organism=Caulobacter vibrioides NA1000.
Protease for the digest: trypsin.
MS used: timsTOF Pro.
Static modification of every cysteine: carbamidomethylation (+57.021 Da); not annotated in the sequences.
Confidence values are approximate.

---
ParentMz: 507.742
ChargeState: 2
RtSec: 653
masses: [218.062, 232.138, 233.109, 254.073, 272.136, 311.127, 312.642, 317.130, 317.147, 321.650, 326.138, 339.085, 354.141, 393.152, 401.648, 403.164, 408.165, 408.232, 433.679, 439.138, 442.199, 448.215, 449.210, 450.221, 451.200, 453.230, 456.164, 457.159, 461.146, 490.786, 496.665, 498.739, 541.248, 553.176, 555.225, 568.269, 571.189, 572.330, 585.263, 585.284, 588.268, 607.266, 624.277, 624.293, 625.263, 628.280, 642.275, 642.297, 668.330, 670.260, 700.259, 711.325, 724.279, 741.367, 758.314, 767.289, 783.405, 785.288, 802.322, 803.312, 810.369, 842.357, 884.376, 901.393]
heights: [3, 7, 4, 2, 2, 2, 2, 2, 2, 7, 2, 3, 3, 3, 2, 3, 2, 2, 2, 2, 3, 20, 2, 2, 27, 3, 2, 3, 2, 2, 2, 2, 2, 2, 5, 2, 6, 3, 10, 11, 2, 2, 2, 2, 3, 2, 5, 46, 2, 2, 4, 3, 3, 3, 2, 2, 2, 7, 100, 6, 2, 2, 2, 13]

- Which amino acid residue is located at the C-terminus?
  Arginine, R.

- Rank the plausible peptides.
  #1 IVCGHTDGR (prob. 99%)

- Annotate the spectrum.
  232.138 is y2, 312.642 is y6-H2O²⁺, 317.130 is int. VCG, 321.650 is y6²⁺, 354.141 is int. HTD, 393.152 is y7-NH3²⁺, 442.199 is y8-H2O²⁺, 448.215 is y4, 451.200 is y8²⁺, 456.164 is int. CGHT, 498.739 is prec-H2O²⁺, 585.284 is y5, 624.277 is y6-H2O, 625.263 is y6-NH3, 642.297 is y6, 668.330 is b6, 785.288 is y7-NH3, 802.322 is y7, 884.376 is y8-NH3, 901.393 is y8

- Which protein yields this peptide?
  Methyltransferase (CCNA_01748, A0A0H3C8W5), residues 89 to 97.

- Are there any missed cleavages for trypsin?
  There are none.

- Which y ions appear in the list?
  y2, y4, y5, y6, y7 and y8.